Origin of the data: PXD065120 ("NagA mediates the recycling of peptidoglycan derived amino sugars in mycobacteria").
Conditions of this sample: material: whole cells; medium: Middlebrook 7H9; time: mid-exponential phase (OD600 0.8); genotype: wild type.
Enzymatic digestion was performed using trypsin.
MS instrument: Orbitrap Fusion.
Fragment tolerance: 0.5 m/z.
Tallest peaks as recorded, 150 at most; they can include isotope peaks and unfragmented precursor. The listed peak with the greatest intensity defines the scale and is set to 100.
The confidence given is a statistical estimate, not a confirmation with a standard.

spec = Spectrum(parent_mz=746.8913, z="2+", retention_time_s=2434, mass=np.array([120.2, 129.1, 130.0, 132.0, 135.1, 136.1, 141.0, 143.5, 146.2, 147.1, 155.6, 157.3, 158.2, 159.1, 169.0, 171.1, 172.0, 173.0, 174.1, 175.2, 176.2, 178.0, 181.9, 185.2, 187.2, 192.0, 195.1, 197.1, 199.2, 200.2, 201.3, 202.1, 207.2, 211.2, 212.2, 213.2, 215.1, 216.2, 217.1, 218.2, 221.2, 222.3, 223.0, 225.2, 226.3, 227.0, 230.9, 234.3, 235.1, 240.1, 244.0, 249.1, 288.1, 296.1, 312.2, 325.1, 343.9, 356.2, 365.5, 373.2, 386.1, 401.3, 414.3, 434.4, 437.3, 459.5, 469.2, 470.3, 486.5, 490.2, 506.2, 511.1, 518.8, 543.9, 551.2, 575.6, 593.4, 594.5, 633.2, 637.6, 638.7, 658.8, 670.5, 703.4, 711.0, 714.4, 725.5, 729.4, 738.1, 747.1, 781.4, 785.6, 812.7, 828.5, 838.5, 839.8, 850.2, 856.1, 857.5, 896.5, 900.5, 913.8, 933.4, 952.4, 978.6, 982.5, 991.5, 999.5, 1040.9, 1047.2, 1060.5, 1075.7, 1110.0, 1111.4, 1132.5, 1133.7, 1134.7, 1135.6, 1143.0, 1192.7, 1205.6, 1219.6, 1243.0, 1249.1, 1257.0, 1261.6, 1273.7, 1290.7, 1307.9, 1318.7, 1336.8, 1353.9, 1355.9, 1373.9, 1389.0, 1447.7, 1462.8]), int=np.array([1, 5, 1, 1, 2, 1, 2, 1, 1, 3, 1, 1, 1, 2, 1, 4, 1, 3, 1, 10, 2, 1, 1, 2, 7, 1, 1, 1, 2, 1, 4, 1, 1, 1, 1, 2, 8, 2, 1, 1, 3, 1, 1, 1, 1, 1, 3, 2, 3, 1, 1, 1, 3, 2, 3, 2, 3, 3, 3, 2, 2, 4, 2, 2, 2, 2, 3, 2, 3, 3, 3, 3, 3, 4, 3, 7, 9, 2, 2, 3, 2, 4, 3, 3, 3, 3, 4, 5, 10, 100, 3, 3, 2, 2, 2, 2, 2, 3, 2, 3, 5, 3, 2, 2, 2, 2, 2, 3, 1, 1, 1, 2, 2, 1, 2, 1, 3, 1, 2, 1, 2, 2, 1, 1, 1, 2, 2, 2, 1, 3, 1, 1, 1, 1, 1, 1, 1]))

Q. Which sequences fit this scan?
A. TIEGVREDYAALR [99%]

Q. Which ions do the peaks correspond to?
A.
Y immonium: 136.1
y1: 175.2
a2: 187.2
b2-18: 197.1
b2: 215.1
y2: 288.1
a4: 373.2
b4: 401.3
y10(2+): 575.6
y5: 593.4
y5 13C: 594.5
precursor-18(2+): 738.1
b8: 900.5
b11: 1205.6
y11-17: 1261.6
b12: 1318.7

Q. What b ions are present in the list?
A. b2, b4, b8, b11 and b12.